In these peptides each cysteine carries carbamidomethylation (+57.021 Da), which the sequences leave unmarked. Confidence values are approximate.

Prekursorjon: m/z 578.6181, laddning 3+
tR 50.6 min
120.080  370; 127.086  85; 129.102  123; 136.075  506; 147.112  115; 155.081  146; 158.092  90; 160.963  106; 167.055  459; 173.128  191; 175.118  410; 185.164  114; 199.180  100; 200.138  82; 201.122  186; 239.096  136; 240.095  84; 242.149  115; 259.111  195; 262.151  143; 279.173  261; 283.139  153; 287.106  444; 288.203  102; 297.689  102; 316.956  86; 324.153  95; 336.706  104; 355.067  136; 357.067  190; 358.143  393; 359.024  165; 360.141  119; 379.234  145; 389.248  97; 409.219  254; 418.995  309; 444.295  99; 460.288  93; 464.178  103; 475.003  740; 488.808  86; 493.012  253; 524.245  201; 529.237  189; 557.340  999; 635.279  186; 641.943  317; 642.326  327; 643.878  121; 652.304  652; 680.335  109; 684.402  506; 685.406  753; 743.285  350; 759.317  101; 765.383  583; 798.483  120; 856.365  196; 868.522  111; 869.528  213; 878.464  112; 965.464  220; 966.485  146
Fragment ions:
y1: 175.118
y2: 262.151
y3: 409.219
y4: 524.245
y5: 652.304
y6: 765.383
y7: 878.464
b1: 155.081
b2: 283.139
b6: 743.285
b7: 856.365
y1-17: 158.092
y5-17: 635.279
a1: 127.086
F immonium: 120.080
Best match: (+26)-QQSEEDLLLQDFSR (0.90)
Theoretical neutral mass: 1732.8268 Da
Source protein: Translocon-associated protein subunit gamma (SSR3, A0A8P0TKL1)
Protein positions: 9-22
Residues whose order the peaks leave open: S3-D6

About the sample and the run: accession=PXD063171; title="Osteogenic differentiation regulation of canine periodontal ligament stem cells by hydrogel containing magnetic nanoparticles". Taxonomy: Canis lupus lupus. Recorded for this sample: material: periodontal ligament stem cells. Cleaved with trypsin. What were the spectra measured on? Q Exactive.